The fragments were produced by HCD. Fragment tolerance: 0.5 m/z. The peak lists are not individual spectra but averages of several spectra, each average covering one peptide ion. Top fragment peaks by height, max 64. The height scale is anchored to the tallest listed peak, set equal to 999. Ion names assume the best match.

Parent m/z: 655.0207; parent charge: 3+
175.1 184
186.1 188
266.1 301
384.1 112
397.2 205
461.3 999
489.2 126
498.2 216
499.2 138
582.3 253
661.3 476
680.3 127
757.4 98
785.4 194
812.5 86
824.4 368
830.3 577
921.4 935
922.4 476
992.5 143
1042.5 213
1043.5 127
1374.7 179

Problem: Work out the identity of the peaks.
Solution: y3 +IHK = 397.2, y4 +T = 498.2, y5 +Y = 661.3, y6 +Y = 824.4, y7 +P = 921.4, y8 +A = 992.5, y11 +PVW = 1374.7, b3^2+ +FEA = 175.1, b4 +I = 461.3, b7 +KPV = 785.4, b9 +WA = 1042.5, y2-H2O = 266.1, a7 = 757.4, y7 isotope = 922.4, b9 isotope = 1043.5

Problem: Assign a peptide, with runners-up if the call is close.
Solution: FEAIKPVWAPYYTIHK
Conf.: very high, 99%